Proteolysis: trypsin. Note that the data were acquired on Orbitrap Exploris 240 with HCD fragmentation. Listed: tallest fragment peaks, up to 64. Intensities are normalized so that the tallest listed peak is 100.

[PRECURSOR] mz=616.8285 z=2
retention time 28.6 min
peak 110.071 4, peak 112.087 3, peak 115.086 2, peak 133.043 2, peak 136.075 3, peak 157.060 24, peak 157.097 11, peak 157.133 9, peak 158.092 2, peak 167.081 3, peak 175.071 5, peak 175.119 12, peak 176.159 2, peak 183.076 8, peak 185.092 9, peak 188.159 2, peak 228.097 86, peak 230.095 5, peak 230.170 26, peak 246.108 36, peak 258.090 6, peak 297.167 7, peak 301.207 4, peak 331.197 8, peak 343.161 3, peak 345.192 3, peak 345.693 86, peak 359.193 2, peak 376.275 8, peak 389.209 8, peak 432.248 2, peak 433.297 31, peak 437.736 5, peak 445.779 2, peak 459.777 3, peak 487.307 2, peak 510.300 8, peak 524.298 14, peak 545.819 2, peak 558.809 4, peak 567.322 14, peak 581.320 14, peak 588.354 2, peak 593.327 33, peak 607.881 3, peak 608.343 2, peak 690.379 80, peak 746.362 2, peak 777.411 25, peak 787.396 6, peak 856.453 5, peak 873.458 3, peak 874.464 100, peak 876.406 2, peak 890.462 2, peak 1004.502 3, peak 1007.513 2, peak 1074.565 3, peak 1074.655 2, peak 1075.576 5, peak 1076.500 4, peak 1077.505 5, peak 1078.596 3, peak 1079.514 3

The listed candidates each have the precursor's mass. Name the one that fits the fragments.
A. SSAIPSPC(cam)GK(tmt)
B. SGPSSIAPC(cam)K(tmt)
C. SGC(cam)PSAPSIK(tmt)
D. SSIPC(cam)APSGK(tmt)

A fits best.

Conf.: 99%
Ion assignments: y6 = 874.464; b3-H2O = 228.097; y4 = 690.379; b3 = 246.108; y3 = 593.327; y2 = 433.297; whole tag = 230.170; y5 = 777.411; b2-H2O = 157.060; internal PS-CO = 157.097; internal PS = 185.092; y1 = 376.275; y5 2+ = 389.209; a4 = 331.197; internal PC(cam) = 258.090; y6-H2O = 856.453; internal PC(cam)-CO = 230.095; y6 2+ = 437.736; b2 = 175.071; internal PS-H2O = 167.081; imm. C(cam) = 133.043; b4 = 359.193